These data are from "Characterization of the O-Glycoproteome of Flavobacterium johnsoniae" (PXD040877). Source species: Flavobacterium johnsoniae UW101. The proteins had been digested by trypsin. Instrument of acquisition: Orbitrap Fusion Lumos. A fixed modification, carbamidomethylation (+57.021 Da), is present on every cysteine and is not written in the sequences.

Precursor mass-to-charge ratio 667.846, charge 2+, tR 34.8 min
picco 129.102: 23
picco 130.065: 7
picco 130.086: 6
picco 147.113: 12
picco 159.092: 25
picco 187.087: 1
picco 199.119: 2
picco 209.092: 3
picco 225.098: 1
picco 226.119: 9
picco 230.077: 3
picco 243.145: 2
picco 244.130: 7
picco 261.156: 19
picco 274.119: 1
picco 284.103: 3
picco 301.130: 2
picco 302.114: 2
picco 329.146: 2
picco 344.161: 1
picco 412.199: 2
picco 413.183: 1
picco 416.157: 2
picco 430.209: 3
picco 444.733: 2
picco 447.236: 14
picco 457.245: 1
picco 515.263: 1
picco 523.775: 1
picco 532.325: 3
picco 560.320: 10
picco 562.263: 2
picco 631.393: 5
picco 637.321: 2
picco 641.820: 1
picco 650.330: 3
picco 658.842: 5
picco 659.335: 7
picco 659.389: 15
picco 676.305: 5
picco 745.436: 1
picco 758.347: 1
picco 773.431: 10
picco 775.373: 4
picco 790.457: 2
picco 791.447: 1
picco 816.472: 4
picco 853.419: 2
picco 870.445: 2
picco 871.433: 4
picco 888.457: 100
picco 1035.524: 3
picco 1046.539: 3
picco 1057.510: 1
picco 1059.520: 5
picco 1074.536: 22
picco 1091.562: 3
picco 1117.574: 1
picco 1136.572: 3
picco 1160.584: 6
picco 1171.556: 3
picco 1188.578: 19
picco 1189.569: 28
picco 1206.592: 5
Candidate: unidentified
Precursor neutral mass: 1333.677 Da